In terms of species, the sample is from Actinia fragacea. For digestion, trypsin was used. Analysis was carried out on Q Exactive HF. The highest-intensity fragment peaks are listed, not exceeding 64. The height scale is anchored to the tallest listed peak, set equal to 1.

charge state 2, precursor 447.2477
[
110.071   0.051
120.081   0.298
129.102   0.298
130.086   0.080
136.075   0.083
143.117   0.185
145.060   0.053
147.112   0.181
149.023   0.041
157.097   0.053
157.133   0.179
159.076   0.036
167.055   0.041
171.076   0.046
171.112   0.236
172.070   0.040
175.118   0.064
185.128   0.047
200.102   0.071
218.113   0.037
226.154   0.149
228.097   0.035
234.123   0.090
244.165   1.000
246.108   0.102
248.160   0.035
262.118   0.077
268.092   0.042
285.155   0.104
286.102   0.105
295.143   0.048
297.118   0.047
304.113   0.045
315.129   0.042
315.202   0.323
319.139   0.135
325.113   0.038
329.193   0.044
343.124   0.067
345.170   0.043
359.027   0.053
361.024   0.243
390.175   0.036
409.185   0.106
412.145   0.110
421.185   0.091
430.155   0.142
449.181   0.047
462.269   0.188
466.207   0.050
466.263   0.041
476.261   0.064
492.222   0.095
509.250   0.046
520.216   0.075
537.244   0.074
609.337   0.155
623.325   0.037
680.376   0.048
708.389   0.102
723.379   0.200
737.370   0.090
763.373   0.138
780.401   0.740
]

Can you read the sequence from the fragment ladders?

A neutral mass of 892.481 Da follows from the precursor at m/z 447.2477 with charge 2+.

y-ion ladder, read starting at the C-terminus, from H2O plus a proton (19.018):
y1 147.112: +128.094 = K
y2 244.165: +97.053 = P
y3 315.202: +71.037 = A
y4 462.269: +147.067 = F
y5 609.337: +147.068 = F
y6 723.379: +114.042 = N
y7 780.401: +57.022 = G
Gap from the last y ion to MH+: 113.09 = L/I

b series, N-terminal residue first, counted from a proton (1.007):
b2 171.112: +170.105 = a gap (could be A + V, or G + L/I, in either order)
b3 285.155: +114.043 = N

LGNFFAPK, calculated mass 892.481 Da, is the peptide that was matched. Note that the steps do not separate L from I.

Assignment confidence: 0.99
What each peak is: 147.112 -> y1 | 244.165 -> y2 | 315.202 -> y3 | 462.269 -> y4 | 609.337 -> y5 | 723.379 -> y6 | 780.401 -> y7 | 171.112 -> b2 | 285.155 -> b3 | 129.102 -> y1-H2O | 130.086 -> y1-NH3 | 226.154 -> y2-H2O | 763.373 -> y7-NH3 | 143.117 -> a2 | 172.070 -> int(GN) | 234.123 -> int(NF-CO) | 262.118 -> int(NF) | 295.143 -> int(FF) | 319.139 -> int(GNF) | 409.185 -> int(NFF) | 466.207 -> int(GNFF) | 120.081 -> immonium F